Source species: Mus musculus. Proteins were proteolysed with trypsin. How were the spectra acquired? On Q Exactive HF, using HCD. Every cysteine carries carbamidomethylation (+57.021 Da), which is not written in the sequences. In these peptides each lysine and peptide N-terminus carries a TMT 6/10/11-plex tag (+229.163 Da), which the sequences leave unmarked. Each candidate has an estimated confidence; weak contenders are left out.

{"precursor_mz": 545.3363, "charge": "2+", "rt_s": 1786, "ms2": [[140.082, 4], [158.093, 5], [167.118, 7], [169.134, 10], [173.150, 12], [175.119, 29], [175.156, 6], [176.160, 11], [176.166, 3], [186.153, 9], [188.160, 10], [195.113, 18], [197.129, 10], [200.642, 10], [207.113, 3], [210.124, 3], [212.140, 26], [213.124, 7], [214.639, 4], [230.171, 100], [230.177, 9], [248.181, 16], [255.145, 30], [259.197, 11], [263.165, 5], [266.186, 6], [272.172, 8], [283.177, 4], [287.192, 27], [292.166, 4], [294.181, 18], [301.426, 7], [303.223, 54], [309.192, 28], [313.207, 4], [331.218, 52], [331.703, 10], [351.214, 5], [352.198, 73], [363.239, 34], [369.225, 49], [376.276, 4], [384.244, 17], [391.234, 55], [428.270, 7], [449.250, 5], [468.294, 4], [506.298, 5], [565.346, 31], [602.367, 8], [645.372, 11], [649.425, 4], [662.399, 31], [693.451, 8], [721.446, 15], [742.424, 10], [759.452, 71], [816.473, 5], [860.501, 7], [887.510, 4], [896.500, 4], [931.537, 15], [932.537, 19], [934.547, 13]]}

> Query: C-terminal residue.
It is arginine (R).

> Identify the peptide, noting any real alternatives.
{"TPPPVPPR": "99%"}

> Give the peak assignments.
y1: 175.119
y2: 272.172
y3: 369.225
y4: 468.294
y5: 565.346
y5++: 283.177
y6: 662.399
y6++: 331.703
y7: 759.452
b1: 331.218
b2: 428.270
b5: 721.446
y1-NH3: 158.093
y2-NH3: 255.145
y3-H2O: 351.214
y3-NH3: 352.198
y6-NH3: 645.372
y7-NH3: 742.424
a1: 303.223
a5: 693.451
internal PP-CO: 167.118
internal PV-CO: 169.134
internal PP: 195.113
internal PV: 197.129
internal PPP: 292.166
internal PPV: 294.181
internal PPPV: 391.234
intact tag: 230.171

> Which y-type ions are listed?
y1, y2, y3, y4, y5, y6 and y7.

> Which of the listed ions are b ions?
b1, b2 and b5.

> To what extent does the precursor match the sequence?
Against the calculated m/z of 545.3345, the error is +3.2 ppm.